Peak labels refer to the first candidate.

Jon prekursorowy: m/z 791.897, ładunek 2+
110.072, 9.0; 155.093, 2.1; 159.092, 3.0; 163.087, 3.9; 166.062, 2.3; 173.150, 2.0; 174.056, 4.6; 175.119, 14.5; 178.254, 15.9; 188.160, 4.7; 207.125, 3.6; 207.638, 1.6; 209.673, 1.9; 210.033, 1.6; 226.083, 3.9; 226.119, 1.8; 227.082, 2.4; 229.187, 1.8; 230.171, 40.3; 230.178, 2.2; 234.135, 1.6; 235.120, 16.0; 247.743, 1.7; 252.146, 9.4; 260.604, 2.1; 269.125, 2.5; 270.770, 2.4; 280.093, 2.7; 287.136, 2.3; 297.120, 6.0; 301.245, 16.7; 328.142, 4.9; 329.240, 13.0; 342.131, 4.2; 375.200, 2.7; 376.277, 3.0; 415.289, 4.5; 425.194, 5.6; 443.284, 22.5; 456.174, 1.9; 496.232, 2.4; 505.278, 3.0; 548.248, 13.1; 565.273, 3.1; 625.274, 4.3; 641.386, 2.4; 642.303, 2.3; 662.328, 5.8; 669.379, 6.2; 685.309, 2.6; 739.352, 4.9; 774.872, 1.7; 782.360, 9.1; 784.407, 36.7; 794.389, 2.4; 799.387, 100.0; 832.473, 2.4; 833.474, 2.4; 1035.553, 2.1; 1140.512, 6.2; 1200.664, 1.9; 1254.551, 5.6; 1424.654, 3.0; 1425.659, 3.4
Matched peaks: [(110.072, "H immonium"), (159.092, "W immonium"), (175.119, "y1"), (207.125, "internal-PH-CO"), (230.171, "intact tag"), (235.120, "internal-PH"), (287.136, "y2-NH3"), (301.245, "a1"), (328.142, "internal-HW[Trp->Kynurenin]"), (329.240, "b1"), (342.131, "internal-PED"), (375.200, "y3"), (415.289, "a2"), (425.194, "internal-PHW[Trp->Kynurenin]"), (443.284, "b2"), (456.174, "internal-NPED"), (496.232, "internal-PHW[Trp->Kynurenin]A"), (548.248, "y4-NH3"), (565.273, "y4"), (625.274, "internal-PHW[Trp->Kynurenin]AE"), (641.386, "a4"), (669.379, "b4"), (685.309, "y5-NH3"), (782.360, "y6-NH3"), (784.407, "b5"), (799.387, "y6"), (1140.512, "y9"), (1254.551, "y10")]
Proposed peptide: [TMT6plex]-VNPEDPHW[Trp->Kynurenin]AER, probability 0.90
Formula: C66[13C]4H104N19[15N]O22; Monoisotopic mass: 1581.7739 Da; Intensity explained: 75%; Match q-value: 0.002; Source protein: Transketolase domain protein (Dhaf_4745, B8FYY8); Residues: 50-60; Neutral mass: 1581.779 Da

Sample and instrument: The sample was taken from Desulfitobacterium hafniense DCB-2. Sample conditions: strain: DCB-2; material: cells; extract: OFF-Gel peptide fraction; fraction: 02. The digestion used trypsin. Acquisition details: instrument Orbitrap Fusion Lumos, fragmentation HCD.